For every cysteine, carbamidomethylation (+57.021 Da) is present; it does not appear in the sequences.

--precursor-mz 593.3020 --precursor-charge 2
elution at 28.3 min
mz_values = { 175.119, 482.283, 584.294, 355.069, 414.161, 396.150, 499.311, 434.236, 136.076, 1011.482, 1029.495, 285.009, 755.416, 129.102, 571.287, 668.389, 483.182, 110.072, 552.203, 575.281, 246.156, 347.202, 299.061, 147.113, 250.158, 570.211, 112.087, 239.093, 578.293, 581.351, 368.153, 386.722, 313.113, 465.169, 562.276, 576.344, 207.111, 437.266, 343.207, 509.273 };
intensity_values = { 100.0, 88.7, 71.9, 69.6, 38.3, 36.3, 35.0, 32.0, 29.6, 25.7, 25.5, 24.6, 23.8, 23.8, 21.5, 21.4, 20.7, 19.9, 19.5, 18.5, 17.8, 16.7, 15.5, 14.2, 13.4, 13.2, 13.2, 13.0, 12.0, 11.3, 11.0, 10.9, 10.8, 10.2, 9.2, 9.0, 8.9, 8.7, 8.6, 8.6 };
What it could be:
1. [Gln->pyro-Glu]-QGSGTSSVPARR [0.99]
Mods: cyclisation to pyroglutamate on the N-terminus
Molecular formula: C47H80N18O18
Precursor mass error: -0.3 ppm
Explained intensity: 53%
Bond coverage: 6 of 11
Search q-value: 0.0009
Taxon: Mus musculus
Measured neutral mass: 1184.589 Da
Stretches of unproven order: Q1-G2, S3-G4, S7-V8, P9-R11
Interpreted peaks: 175.119 y1 | 482.283 y4-NH3 | 584.294 precursor-H2O++ | 414.161 b5 | 396.150 b5-H2O | 499.311 y4 | 1011.482 b11 | 755.416 y7-NH3 | 483.182 b6-H2O | 570.211 b7-H2O | 112.087 imm. R-NH3 | 581.351 y5-NH3 | 386.722 y7++ | 313.113 b4 | 343.207 y6++ | 509.273 y10++

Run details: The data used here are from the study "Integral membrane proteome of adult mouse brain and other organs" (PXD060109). The material is from Mus musculus. Recorded for this sample: genotype: wild type; material: lung; extract: integral membrane fraction (carbonate-extracted); time: adult. Protein cleavage by trypsin.